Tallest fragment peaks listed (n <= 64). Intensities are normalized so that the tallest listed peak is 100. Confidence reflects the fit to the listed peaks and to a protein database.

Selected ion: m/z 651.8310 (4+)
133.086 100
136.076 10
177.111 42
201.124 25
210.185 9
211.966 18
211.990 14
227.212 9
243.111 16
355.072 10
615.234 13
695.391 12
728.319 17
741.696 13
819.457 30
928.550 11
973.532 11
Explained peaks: 243.111 (b2), 615.234 (b5), 695.391 (y12²⁺), 728.319 (b6), 819.457 (y7)
Peptide call: NQEENISDTALTNELIHLLGHSR
Match probability: 60%

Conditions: The specimen is from Bacillus subtilis subsp. subtilis str. 168. The study maps protein–protein interactions in Bacillus subtilis by combining in-cell crosslinking MS, co-fractionation MS and AlphaFold-Multimer structure prediction. In this co-fractionation dataset, lysates of cells crosslinked in vivo with DSSO and of untreated cells (three replicates each) were separated by size exclusion chromatography and fractions analysed by label-free LC-MS/MS to compare co-elution profiles. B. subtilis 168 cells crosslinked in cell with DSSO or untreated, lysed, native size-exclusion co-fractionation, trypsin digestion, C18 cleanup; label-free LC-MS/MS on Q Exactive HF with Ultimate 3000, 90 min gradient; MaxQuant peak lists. Sample details: strain: 168. Enzyme used for proteolysis: trypsin.